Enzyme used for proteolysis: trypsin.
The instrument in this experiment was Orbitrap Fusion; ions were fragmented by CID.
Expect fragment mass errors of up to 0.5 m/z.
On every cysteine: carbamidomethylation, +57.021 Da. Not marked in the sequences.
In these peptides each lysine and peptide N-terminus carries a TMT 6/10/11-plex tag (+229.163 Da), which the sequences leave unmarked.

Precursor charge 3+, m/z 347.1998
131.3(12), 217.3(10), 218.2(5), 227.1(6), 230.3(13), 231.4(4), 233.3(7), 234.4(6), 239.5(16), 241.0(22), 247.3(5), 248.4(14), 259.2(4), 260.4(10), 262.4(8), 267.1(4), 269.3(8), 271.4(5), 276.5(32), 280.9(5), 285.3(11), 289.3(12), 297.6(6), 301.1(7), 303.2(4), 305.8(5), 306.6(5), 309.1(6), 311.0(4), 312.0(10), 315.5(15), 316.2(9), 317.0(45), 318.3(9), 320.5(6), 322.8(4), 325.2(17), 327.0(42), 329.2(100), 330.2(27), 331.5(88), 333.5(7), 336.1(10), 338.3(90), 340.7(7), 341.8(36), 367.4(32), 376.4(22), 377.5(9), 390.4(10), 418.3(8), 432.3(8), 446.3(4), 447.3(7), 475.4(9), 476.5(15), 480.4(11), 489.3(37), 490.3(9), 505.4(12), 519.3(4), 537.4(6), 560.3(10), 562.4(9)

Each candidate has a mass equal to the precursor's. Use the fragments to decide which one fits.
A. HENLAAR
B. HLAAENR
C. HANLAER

B = HLAAENR. b and y ions matched to peaks: 4 for A, 11 for B and 3 for C.

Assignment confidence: 85%
What each peak is:
ion	m/z
b2(2+)	241.0
b3(2+)	276.5
y5(2+)	280.9
y2	289.3
b4(2+)	312.0
b1	367.4
b5(2+)	376.4
y3	418.3
b2	480.4
y4	489.3
y4 13C	490.3
y5	560.3